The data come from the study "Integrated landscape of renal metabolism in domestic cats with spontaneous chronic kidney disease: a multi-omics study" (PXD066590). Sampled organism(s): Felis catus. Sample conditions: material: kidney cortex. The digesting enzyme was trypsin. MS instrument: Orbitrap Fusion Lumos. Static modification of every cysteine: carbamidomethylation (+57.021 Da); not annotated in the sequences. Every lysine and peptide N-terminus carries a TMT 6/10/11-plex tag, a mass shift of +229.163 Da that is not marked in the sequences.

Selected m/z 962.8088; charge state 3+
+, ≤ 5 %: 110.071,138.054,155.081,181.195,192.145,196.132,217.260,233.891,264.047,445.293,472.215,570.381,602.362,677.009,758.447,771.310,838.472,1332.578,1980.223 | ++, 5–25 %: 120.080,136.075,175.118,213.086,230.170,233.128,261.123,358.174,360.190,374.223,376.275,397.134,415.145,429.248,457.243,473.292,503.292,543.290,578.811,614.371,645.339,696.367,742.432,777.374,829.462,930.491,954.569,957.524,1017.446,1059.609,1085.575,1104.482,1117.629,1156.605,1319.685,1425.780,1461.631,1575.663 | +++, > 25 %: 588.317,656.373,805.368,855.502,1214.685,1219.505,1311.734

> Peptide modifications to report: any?
No, none to report.

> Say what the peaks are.
175.118 y1 +R; 503.292 y5; 602.362 y6 +V; 758.447 y8 +GV; 855.502 y9 +P; 954.569 y10 +V; 1117.629 y11 +Y; 1214.685 y12 +P; 1311.734 y13 +P; 656.373 y13(2+); 1425.780 y14 +N; 374.223 b2 +GS; 473.292 b3 +V; 588.317 b4 +D; 645.339 b5 +G; 805.368 b6 +C; 1017.446 b8 +PD; 1104.482 b9 +S; 1219.505 b10 +D; 1332.578 b11 +L; 1461.631 b12 +E; 1575.663 b13 +N; 429.248 y4-17; 838.472 y9-17; 445.293 a3; 777.374 a6; 155.081 int(PG); 213.086 int(PD); 233.128 int(PY-28); 261.123 int(PY); 358.174 int(PPY); 360.190 int(PYV); 415.145 int(PDSD); 457.243 int(PPYV); 472.215 int(NPPY); 136.075 immonium Y; 230.170 tag ion

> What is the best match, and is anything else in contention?
GSVDGCPDSDLENPPYVPGVVGGTLR, probability 99%